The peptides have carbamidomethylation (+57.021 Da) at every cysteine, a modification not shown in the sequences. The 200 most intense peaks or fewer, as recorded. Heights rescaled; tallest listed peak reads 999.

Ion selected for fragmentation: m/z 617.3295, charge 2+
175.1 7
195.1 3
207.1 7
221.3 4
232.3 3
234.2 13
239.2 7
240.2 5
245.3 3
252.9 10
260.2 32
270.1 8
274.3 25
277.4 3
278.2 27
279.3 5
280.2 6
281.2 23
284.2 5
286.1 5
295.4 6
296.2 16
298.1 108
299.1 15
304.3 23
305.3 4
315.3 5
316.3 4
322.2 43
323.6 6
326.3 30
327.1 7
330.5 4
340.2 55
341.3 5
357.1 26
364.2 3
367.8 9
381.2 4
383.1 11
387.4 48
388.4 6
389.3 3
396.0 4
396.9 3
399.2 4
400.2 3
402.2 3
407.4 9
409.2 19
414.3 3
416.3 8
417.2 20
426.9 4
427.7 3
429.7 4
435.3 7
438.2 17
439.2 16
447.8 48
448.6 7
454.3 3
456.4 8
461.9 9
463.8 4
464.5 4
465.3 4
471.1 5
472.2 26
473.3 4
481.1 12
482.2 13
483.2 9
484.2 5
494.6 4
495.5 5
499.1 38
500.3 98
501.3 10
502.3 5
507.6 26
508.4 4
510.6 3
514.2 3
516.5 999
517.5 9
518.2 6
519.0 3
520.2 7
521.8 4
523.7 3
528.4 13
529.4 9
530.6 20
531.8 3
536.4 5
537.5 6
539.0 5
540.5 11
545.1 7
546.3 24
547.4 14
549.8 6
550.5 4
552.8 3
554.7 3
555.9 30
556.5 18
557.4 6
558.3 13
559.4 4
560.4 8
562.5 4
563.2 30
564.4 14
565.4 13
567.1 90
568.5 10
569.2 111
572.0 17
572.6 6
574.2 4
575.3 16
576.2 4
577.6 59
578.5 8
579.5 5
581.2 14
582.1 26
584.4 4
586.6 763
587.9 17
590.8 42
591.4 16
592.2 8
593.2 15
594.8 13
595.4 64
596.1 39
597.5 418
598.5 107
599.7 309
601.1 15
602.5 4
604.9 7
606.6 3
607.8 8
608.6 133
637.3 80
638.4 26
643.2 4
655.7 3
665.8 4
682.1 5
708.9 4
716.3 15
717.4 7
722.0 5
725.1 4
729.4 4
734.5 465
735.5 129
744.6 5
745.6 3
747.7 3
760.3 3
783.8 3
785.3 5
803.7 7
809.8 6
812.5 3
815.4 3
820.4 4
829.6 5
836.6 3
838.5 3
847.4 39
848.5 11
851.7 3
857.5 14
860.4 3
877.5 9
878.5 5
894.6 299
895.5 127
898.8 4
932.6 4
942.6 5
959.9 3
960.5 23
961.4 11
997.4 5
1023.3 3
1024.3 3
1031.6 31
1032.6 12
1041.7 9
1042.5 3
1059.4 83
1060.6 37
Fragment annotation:
- y2 +VR, 274.3
- y3 +L, 387.4
- y5 +PI, 597.5
- y6 +H, 734.5
- y7 +C, 894.6
- y7^2, 447.8
- y8^2 +H, 516.5
- y9^2 +T, 567.1
- b3 +TTH, 340.2
- b4 +C, 500.3
- b5 +H, 637.3
- b7 +PI, 847.4
- b8 +L, 960.5
- b9 +V, 1059.4
- b3-H2O, 322.2
- a4, 472.2
- parent-H2O^2, 608.6
- y3+i, 388.4
- b4+i, 501.3
- y5+i, 598.5
- b5+i, 638.4
- y6+i, 735.5
- b7+i, 848.5
- y7+i, 895.5
- b8+i, 961.4
- b9+i, 1060.6
Putative IDs:
  TTHCHPILVR (near certain, 99%)
PTMs: only the fixed ones | Error: -0.3 ppm | Intensity explained: 54% | Source protein: Probable L-ascorbate peroxidase 7, chloroplastic (APX7, Q7XJ02) | Position in protein: 105-114 | Protein's organism: Oryza sativa | Neutral mass: 1232.644 Da

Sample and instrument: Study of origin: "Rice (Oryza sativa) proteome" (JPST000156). The material is from Oryza sativa. Digest: trypsin. The instrument in this experiment was LTQ Orbitrap. Expect fragment mass errors of up to 0.5 m/z.